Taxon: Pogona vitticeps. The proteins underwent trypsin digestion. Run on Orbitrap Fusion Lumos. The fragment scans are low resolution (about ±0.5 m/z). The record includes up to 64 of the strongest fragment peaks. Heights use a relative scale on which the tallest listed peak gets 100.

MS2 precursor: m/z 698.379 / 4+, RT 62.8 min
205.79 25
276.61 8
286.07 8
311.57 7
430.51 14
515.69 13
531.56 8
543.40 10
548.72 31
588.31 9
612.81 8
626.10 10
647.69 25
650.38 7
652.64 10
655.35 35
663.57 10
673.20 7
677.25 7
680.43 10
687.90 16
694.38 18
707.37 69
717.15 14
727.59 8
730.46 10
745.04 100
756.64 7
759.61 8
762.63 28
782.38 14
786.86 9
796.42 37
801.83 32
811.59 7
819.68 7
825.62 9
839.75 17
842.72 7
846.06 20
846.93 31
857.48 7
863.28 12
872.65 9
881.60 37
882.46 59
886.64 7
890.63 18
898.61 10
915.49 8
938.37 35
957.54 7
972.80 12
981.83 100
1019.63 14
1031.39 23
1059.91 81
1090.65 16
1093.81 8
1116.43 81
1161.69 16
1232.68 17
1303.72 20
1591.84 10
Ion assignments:
y4	548.72
y5	647.69
y6	762.63
y7	890.63
y8	1019.63
y9	1090.65
y10	1161.69
y11	1232.68
y12	1303.72
y12^2	652.64
y14	1591.84
y14^2	796.42
y15^2	846.06
y16^2	881.60
y16^3	588.31
y17^2	938.37
y17^3	626.10
y18^2	981.83
y19^2	1031.39
y19^3	687.90
y20^2	1059.91
y21^2	1116.43
y22^3	782.38
y25^3	863.28
b8	730.46
b14^2	680.43
b19^2	886.64
b21^3	677.25
y18-18^2	972.80
b6-17	543.40
b9-18	811.59
b10-18	898.61
y14^3 or y4-17	531.56
y7-18 or y16-18^2	872.65
Sequences that fit:
1) FGANGILGVSLAVC(cam)KAAAAEKDVPLYR, probability 0.99
Calculated monoisotopic mass: 2789.4898 Da; Share of listed intensity explained: 58%; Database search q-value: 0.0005; Protein match: Alpha-enolase (ENO2, A0A6J0UNW7); Protein positions: 106-132; Protein's organism: Pogona vitticeps; Neutral mass: 2789.487 Da